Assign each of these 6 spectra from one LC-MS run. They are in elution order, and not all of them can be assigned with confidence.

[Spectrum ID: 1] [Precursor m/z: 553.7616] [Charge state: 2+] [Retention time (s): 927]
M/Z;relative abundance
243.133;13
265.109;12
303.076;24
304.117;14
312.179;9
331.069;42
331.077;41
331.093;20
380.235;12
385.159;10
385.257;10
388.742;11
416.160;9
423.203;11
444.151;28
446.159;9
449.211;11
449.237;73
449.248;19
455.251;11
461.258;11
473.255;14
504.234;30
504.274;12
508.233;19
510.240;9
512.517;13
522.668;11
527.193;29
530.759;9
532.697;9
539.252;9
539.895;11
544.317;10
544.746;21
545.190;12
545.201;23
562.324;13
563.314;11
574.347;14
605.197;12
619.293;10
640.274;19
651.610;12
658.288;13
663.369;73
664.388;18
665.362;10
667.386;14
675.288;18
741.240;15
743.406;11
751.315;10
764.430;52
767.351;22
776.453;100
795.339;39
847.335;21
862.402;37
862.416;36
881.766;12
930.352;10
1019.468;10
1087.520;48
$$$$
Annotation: y2 +HR (312.18), y3 +H (449.24), y4 +I (562.32), y5 +T (663.37), y6 +L (776.45), y7 +Y[+79.9663] (1019.47), y7^2 (510.24), b2 +SY[+79.9663] (331.07), b3 +L (444.15), b4 +T (545.20), b5 +I (658.29), b6 +H (795.34), b4-H2O (527.19), b5-H2O (640.27), a2 (303.08), a3 (416.16), a6 (767.35), prec-H2O^2 (544.75)
Putative peptide: SY[+79.9663]LTIHHR
Certainty: 0.99
Runners-up: none found
Elemental formula: C46H72N15O15P | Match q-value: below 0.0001 | Measured neutral mass: 1105.509 Da

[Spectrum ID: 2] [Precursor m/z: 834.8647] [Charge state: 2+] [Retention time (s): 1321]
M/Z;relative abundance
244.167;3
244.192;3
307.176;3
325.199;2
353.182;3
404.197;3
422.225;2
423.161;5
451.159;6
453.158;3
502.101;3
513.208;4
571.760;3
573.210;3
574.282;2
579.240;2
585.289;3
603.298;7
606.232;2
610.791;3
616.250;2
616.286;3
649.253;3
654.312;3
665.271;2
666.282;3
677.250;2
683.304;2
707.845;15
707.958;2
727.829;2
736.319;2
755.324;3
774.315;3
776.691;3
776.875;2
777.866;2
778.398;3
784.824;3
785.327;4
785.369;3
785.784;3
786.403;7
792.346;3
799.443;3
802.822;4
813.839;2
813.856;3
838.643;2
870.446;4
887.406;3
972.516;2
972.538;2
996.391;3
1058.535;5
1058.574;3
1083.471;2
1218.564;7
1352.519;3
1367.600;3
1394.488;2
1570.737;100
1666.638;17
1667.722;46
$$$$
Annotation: y2 +PK (244.17), y5 +ETE (603.30), y10 (1058.54), y11 +C[+57.0215] (1218.56), y13^2 +PV (707.85), b4 (451.16), y5-H2O (585.29), b4-H3PO4 (353.18), b5-H3PO4 (513.21), a4 (423.16)
Putative peptide: SS[+79.9663]PVC[+57.0215]STAPVETEPK
Certainty: 0.60
Runners-up: S[+79.9663]SPVC[+57.0215]STAPVETEPK, probability 0.30
Positional isomers that this scan does not fully resolve.
Measured neutral mass: 1667.715 Da

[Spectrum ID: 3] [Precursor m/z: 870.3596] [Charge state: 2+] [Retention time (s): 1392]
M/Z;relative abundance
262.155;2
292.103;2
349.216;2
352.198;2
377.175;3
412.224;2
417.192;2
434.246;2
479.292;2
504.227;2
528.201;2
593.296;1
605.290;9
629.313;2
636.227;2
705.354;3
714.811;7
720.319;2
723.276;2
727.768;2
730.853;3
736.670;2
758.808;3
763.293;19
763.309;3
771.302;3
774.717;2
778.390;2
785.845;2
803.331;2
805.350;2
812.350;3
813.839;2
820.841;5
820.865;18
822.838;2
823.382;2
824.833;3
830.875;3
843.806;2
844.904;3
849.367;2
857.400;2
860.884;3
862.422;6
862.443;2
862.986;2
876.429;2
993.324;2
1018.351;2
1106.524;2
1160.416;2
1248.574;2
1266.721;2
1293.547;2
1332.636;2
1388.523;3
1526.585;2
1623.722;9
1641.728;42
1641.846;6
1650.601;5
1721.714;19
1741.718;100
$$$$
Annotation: y3 +DSR (377.18), y5 +LD (605.29), y8 +GTV (862.42), y12 (1388.52), y13^2 +H (763.29), b3 +TLH (352.20), b9-H2O (1018.35)
Putative peptide: TLHS[+79.9663]DDEGTVLDDSR
Certainty: 0.90
Runners-up: none found
Elemental formula: C66H107N20O33P | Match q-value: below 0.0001 | Measured neutral mass: 1738.705 Da

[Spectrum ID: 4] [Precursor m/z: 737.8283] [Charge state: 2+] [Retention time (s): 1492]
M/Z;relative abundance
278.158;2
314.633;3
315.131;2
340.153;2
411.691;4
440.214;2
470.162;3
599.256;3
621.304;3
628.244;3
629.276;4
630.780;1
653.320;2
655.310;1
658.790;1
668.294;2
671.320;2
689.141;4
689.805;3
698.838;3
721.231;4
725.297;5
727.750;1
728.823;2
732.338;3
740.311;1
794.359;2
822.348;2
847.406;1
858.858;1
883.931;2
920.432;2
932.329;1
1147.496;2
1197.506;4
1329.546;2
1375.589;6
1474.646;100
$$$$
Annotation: y2 +MK (278.16), y7 (847.41), b4 (628.24), b5 +P (725.30), b6 +P (822.35), b9 +PYD (1197.51), b9^2 (599.26), y6-H2O (732.34), a6 (794.36), prec-H2O^2 (728.82), prec (1474.65)
Putative peptide: Y[+79.9663]REVPPPYDMK
Certainty: 0.90
Runners-up: none found
Elemental formula: C64H96N15O21PS | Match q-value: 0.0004 | Measured neutral mass: 1473.642 Da

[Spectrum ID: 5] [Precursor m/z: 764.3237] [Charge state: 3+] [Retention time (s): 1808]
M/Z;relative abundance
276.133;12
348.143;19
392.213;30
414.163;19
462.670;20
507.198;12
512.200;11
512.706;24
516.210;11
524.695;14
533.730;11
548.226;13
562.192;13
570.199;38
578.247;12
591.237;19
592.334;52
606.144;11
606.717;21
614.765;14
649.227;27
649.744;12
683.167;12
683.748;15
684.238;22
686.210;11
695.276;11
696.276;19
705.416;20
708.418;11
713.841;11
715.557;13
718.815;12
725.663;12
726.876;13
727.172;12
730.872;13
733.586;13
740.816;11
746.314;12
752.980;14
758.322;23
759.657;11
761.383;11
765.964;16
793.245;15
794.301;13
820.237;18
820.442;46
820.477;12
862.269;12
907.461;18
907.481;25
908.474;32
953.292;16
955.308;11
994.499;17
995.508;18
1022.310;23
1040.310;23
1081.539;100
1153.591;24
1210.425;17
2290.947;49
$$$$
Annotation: y4 (392.21), y6 +SL (592.33), y7 +I (705.42), y8 +D (820.44), y9 +S (907.48), y10 +S (994.50), y11 +S (1081.54), b7 (793.25), b8 +C[+57.0215] (953.29), b9 +S (1040.31), b10^2 +V (570.20), b11 +A (1210.43), b12^2 +S (649.23), b7-H3PO4 (695.28), b7-H3PO4^2 (348.14), b9-H2O (1022.31), b13-H2O^2 (683.75), b13-NH3^2 (684.24), prec-H2O^3 (758.32), prec (2290.95), y10 13C (995.51)
Putative peptide: KGSS[+79.9663]S[+79.9663]SVC[+57.0215]SVASSSDISLGSTK
Certainty: 0.25
Runners-up: KGS[+79.9663]SS[+79.9663]SVC[+57.0215]SVASSSDISLGSTK, probability 0.20; KGS[+79.9663]S[+79.9663]SSVC[+57.0215]SVASSSDISLGSTK, probability 0.20; KGSSS[+79.9663]S[+79.9663]VC[+57.0215]SVASSSDISLGSTK, probability 0.10
Positional isomers that this scan does not fully resolve.
Measured neutral mass: 2289.949 Da

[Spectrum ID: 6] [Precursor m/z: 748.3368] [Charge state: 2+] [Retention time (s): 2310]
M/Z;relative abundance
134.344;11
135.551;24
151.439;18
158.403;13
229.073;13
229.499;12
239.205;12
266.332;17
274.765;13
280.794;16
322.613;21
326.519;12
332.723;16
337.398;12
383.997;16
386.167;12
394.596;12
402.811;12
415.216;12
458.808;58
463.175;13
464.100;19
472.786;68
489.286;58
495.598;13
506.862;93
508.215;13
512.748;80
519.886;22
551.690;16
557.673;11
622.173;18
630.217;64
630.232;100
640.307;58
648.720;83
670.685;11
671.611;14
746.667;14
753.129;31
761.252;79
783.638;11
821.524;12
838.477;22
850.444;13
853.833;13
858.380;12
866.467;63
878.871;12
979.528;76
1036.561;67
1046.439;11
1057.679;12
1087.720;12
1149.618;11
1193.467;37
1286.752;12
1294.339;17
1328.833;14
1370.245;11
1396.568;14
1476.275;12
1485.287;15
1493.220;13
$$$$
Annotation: y4 (489.29), y7 +MVF (866.47), y8 +L (979.53), y9 +G (1036.56), y10^2 +Y[+79.9663] (640.31), b5 (630.22), b6 +M (761.25), b10 (1193.47)
Putative peptide: TDY[+79.9663]GLMVFADKR
Certainty: 0.98
Runners-up: none found
Elemental formula: C63H99N16O22PS | Measured neutral mass: 1494.659 Da

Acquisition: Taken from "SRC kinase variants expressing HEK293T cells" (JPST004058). This sample is of Homo sapiens origin. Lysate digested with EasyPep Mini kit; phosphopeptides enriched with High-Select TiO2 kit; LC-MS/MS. Recorded for this sample: strain: HEK293T; material: cell lysate; extract: TiO2 phosphopeptide enrichment. Digestion enzyme: trypsin.